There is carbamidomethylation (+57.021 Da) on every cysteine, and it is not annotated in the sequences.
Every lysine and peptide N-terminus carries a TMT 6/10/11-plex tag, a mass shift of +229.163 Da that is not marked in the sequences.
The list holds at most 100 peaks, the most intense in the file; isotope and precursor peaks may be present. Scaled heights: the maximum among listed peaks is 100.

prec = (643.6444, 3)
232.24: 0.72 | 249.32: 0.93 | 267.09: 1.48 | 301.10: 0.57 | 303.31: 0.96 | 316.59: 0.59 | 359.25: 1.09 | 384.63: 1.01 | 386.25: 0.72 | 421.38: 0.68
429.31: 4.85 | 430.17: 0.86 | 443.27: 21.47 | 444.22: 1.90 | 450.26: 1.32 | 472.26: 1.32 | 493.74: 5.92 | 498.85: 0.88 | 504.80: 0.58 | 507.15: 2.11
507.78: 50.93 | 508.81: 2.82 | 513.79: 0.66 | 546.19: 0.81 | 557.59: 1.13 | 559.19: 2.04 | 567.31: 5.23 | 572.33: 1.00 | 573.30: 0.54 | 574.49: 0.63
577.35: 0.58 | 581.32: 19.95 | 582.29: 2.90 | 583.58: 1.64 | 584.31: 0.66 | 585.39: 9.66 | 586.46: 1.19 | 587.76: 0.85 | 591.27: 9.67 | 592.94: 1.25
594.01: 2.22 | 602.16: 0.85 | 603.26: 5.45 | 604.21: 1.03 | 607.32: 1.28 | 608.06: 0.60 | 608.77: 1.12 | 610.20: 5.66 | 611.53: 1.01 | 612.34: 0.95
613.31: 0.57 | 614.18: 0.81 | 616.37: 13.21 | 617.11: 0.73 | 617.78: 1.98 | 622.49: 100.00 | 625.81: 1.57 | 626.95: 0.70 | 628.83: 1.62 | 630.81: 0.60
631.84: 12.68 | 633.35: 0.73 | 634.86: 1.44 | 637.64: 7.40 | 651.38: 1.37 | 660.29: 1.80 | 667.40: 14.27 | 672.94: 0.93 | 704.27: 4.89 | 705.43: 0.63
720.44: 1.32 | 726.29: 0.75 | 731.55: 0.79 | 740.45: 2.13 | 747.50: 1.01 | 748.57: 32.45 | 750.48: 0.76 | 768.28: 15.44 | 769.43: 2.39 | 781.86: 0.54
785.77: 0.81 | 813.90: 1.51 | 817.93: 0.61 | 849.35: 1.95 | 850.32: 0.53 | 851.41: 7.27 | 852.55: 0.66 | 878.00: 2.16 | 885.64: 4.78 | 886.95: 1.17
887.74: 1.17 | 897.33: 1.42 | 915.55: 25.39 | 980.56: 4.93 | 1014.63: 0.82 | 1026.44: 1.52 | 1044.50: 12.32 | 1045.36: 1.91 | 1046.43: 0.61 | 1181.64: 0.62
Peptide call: ELLYHEFTGCM[Oxidation]AGR
Probability: 99%
PTMs: oxidation on M11
Precursor mass error: -0.5 ppm
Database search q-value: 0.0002
Protein: phosphoenolpyruvate carboxykinase (GTP) (PAPYR_1883, A0ABQ8UUK3)
Position in protein: 164-177
Species: Paratrimastix pyriformis
Interpreted peaks:
b6²⁺	507.78
b4	748.57
y8	915.55
b5²⁺ or y11-H2O³⁺	443.27
b7²⁺	581.32
y7	768.28
y6	667.40
b8²⁺	631.84
y9	1044.50
y10²⁺	591.27
b3	585.39
y5	610.20
b5	885.64
y7+i	769.43
b13²⁺	878.00
b10²⁺	740.45
y9+i	1045.36
b3+i	586.46

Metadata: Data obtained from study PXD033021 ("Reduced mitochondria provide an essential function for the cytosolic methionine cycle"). The sample was prepared from Paratrimastix pyriformis. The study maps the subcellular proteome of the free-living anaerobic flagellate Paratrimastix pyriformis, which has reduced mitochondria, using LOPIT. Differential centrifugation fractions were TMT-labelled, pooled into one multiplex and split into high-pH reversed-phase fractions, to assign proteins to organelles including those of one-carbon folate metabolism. Sample details: material: cells; tmt channels: differential centrifugation subcellular fractions (LOPIT). Peptides were generated by digestion with trypsin. Instrument used: Orbitrap Fusion. Fragmentation used: CID. Expect fragment mass errors of up to 0.5 m/z.